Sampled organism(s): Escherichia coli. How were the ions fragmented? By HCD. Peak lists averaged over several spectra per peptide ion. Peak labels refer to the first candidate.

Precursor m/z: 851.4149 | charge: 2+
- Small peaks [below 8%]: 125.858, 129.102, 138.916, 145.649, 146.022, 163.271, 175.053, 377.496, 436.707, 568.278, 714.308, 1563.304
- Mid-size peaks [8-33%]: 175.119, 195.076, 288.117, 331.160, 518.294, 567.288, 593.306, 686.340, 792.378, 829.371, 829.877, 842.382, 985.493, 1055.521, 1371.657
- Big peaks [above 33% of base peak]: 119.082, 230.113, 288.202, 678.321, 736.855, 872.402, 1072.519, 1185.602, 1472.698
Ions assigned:
- y1 +R, 175.119
- y2 +L, 288.202
- y4 +TE, 518.294
- y5 +C(+57.02), 678.321
- y6 +H(+57.02), 872.402
- y7 +I, 985.493
- y8 +S, 1072.519
- y9 +L, 1185.602
- y9^2, 593.306
- y11 +GE, 1371.657
- y11^2, 686.340
- y12 +T, 1472.698
- y12^2, 736.855
- b2 +TQ, 230.113
- b3 +T, 331.160
- y13-NH3^2, 792.378
- int(TGE), 288.117
Likeliest peptide: TQTGELSIH(+57.02)C(+57.02)TELR [99%]
Mods: carbamidomethylation on H9 and carbamidomethylation on C10
Molecular formula: C69H116N22O26S
Theoretical neutral mass: 1700.8152 Da
Bond coverage: 10 of 13
Protein: Lysine--tRNA ligase, heat inducible (lysU, P0A8N5)